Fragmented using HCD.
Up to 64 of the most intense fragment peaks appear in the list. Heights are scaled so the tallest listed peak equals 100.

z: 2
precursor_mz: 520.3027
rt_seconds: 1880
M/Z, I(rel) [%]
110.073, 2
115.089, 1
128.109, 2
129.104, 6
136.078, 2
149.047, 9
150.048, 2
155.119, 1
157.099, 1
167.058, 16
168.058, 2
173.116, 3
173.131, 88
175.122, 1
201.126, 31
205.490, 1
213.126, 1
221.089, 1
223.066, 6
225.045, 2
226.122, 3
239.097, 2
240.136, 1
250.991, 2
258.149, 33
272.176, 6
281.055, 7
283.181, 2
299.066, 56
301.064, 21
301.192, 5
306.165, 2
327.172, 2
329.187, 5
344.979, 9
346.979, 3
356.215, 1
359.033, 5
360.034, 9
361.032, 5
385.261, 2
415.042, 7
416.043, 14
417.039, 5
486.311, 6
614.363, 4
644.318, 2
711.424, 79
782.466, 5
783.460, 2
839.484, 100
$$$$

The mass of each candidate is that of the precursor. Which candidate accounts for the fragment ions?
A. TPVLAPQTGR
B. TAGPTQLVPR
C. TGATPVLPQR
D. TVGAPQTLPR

Best fit: D

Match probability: 0.99
Peak annotations: y1+ (175.122), y2+ (272.176), y3+ (385.261), y4+ (486.311), y6+ (711.424), y6++ (356.215), y7+ (782.466), y8+ (839.484), b2+ (201.126), b3+ (258.149), b4+ (329.187), b3-H2O+ (240.136), a2+ (173.131), a4+ (301.192), int VG-CO (129.104), int VG (157.099), int PQ (226.122), int PQT (327.172)